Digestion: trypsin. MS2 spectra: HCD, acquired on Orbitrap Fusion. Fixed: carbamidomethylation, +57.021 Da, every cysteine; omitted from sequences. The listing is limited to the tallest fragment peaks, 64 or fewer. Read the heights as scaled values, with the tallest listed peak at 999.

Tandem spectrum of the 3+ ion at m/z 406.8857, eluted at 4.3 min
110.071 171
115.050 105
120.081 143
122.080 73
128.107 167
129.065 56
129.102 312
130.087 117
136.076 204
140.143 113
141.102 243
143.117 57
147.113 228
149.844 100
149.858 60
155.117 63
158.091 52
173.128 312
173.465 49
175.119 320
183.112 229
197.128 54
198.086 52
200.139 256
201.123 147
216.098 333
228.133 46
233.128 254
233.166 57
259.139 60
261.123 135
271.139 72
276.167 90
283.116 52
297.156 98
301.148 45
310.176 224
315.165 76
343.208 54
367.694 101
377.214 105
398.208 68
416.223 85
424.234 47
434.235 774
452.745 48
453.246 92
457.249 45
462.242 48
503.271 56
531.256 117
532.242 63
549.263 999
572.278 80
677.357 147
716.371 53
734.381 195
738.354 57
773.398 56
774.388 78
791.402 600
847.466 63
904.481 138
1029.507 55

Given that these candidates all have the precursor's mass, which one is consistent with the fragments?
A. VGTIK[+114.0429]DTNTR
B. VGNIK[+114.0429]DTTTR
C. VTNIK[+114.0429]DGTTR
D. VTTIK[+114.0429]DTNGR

Pick C, VTNIK[+114.0429]DGTTR. The number of matched b and y ions is 2 for A, 4 for B, 10 for C and 2 for D.

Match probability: 99%
Fragment annotation:
y5: 549.263
y4: 434.235
y6: 791.402
int TN: 216.098
y1: 175.119
a2: 173.128
int NI-CO: 200.139
b2-H2O: 183.112
b2: 201.123
y7: 904.481
y5-H2O: 531.256
y3: 377.214
b3-H2O: 297.156
y2: 276.167
y4-H2O: 416.223
b3: 315.165
y2-NH3: 259.139
y1-NH3: 158.091
int TN-H2O: 198.086
y7(2+): 452.745
int NI: 228.133